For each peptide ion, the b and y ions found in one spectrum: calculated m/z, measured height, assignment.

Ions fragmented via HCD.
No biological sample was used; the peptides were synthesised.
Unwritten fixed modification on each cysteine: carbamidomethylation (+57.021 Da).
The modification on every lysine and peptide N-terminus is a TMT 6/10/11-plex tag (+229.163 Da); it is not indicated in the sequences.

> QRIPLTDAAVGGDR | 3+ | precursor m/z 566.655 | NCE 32
175.119 : 57 <y1+>
252.132 : 1 <y5++>
257.669 : 17 <b2++>
314.211 : 8 <b3++>
347.167 : 2 <y3+>
358.229 : 1 <b1+>
362.737 : 3 <b4++>
404.189 : 20 <y4+>
419.279 : 8 <b5++>
469.803 : 7 <b6++>
503.257 : 17 <y5+>
514.330 : 2 <b2+>
527.316 : 100 <b7++>
536.275 : 4 <y11++>
562.835 : 21 <b8++>
574.294 : 16 <y6+>
598.353 : 40 <b9++>
627.414 : 2 <b3+>
645.331 : 53 <y7+>
647.888 : 25 <b10++>
670.868 : 3 <y13++>
676.398 : 11 <b11++>
704.909 : 7 <b12++>
760.358 : 17 <y8+>
762.423 : 75 <b13++>
837.551 : 1 <b5+>
861.406 : 18 <y9+>
938.598 : 1 <b6+>
974.490 : 4 <y10+>
1053.625 : 2 <b7+>
1071.543 : 13 <y11+>
1184.627 : 3 <y12+>
1195.700 : 4 <b9+>

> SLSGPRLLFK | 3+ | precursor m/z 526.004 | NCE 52
317.202 : 100 <b1+>
376.276 : 66 <y1+>
414.250 : 15 <b6++>
430.286 : 57 <b2+>
517.318 : 73 <b3+>
523.344 : 69 <y2+>
530.347 : 3 <y7++>
574.340 : 85 <b4+>
636.428 : 27 <y3+>
671.393 : 8 <b5+>
749.512 : 11 <y4+>

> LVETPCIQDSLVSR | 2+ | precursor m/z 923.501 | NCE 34
175.119 : 25 <y1+>
262.151 : 7 <y2+>
343.254 : 100 <b1+>
361.219 : 4 <y3+>
442.323 : 46 <b2+>
474.303 : 4 <y4+>
561.336 : 95 <y5+>
571.365 : 57 <b3+>
587.798 : 2 <y10++>
672.413 : 51 <b4+>
676.362 : 6 <y6+>
804.421 : 6 <y7+>
917.505 : 7 <y8+>
929.496 : 15 <b6+>
1042.580 : 11 <b7+>
1077.536 : 4 <y9+>
1170.639 : 3 <b8+>
1174.589 : 38 <y10+>
1275.636 : 15 <y11+>
1285.666 : 11 <b9+>
1372.698 : 2 <b10+>
1404.679 : 13 <y12+>
1503.747 : 14 <y13+>

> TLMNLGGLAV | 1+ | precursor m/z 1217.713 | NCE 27
331.218 : 10 <b1+>
444.302 : 22 <b2+>
529.334 : 1 <y6+>
575.342 : 31 <b3+>
643.377 : 2 <y7+>
689.385 : 49 <b4+>
802.469 : 70 <b5+>
859.491 : 32 <b6+>
887.502 : 3 <y9+>
916.512 : 39 <b7+>
1029.596 : 100 <b8+>
1100.634 : 80 <b9+>

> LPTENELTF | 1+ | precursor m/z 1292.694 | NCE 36
267.134 : 2 <y2+>
343.254 : 100 <b1+>
440.307 : 9 <b2+>
541.355 : 12 <b3+>
670.397 : 24 <b4+>
784.440 : 26 <b5+>
913.483 : 45 <b6+>
950.447 : 2 <y8+>
1026.567 : 10 <b7+>
1127.615 : 3 <b8+>

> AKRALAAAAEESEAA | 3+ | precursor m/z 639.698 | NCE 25
161.092 : 49 <y2+>
290.135 : 5 <y3+>
377.167 : 5 <y4+>
570.885 : 3 <b7++>
606.403 : 5 <b8++>
641.922 : 10 <b9++>
706.443 : 21 <b10++>
770.964 : 44 <b11++>
814.480 : 38 <b12++>
879.002 : 100 <b13++>
914.520 : 5 <b14++>

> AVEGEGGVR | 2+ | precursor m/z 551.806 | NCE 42
175.119 : 100 <y1+>
274.187 : 11 <y2+>
301.207 : 45 <b1+>
388.230 : 66 <y4+>
400.276 : 33 <b2+>
517.273 : 3 <y5+>
529.318 : 35 <b3+>
574.294 : 50 <y6+>
586.340 : 30 <b4+>
703.337 : 21 <y7+>
715.382 : 23 <b5+>
772.404 : 24 <b6+>
802.405 : 33 <y8+>
829.425 : 63 <b7+>

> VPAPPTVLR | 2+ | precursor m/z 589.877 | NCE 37
175.119 : 7 <y1+>
329.239 : 26 <b1+>
341.716 : 4 <y6++>
426.291 : 1 <b2+>
497.328 : 10 <b3+>
585.372 : 3 <y5+>
682.425 : 10 <y6+>
753.462 : 3 <y7+>
792.482 : 4 <b6+>
850.515 : 100 <y8+>
891.550 : 3 <b7+>
1004.634 : 2 <b8+>